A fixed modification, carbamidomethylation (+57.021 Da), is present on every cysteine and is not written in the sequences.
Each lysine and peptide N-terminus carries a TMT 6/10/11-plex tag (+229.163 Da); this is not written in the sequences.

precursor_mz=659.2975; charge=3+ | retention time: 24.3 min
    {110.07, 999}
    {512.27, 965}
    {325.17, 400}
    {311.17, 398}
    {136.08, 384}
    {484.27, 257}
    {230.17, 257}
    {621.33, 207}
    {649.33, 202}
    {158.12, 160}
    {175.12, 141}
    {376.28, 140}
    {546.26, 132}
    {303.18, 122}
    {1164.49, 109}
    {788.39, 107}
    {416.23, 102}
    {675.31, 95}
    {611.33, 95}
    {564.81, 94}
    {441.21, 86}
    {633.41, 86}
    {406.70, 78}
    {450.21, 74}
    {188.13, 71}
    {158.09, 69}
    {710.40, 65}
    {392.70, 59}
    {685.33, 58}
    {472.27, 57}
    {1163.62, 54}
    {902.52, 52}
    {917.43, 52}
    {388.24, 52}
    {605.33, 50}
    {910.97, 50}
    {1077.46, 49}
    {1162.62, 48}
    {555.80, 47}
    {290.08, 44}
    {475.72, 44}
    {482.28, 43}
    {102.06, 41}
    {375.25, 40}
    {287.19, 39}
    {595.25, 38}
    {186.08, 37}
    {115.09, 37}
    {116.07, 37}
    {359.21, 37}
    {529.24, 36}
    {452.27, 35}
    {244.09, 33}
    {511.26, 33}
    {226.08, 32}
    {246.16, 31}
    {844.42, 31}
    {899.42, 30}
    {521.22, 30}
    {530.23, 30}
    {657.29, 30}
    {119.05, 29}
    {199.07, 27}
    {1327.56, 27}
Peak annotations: 175.12 = y1 +R | 303.18 = y3 +AG | 546.26 = y5 +NE | 675.31 = y6 +E | 788.39 = y7 +I | 917.43 = y8 +E | 1077.46 = y9 +C | 1164.49 = y10 +S | 1327.56 = y11 +Y | 287.19 = b1 +G | 512.27 = b4 +D[Dehydrated]AG | 649.33 = b5 +H | 325.17 = b5²⁺ | 406.70 = b6²⁺ +Y | 899.42 = b7 +S | 450.21 = b7²⁺ | 530.23 = b8²⁺ +C | 158.09 = y1-NH3 | 529.24 = y5-NH3 | 657.29 = y6-H2O | 441.21 = b7-H2O²⁺ | 521.22 = b8-H2O²⁺ | 484.27 = a4 | 621.33 = a5 | 226.08 = internal D[Dehydrated]AG | 244.09 = internal EN | 290.08 = internal CE | 102.06 = imm. E | 110.07 = imm. H | 136.08 = imm. Y | 230.17 = intact tag
Top hit: GD[Dehydrated]AGHYSCEIENEAGR
Confidence: good, 85%
Molecular formula: C78[13C]4H123N24[15N]O30S; Precursor error: +0.7 ppm; Backbone bonds with an ion: 11 of 15; Protein match: Titin (Ttn, A2ASS6); Position in protein: 6939-6954

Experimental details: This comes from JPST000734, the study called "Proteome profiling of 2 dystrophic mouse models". The sample is from Mus musculus. Recorded for this sample: strain: C57BL/6 background; material: tibialis anterior muscle; health: mixed: healthy and Duchenne muscular dystrophy models; time: 16 weeks of age; multiplexed genotypes: wild type, mdx, mdx52 (3 mice each); fraction: IEF fraction 39. The protease here was trypsin. Mass spectrometer Q Exactive, fragmentation HCD.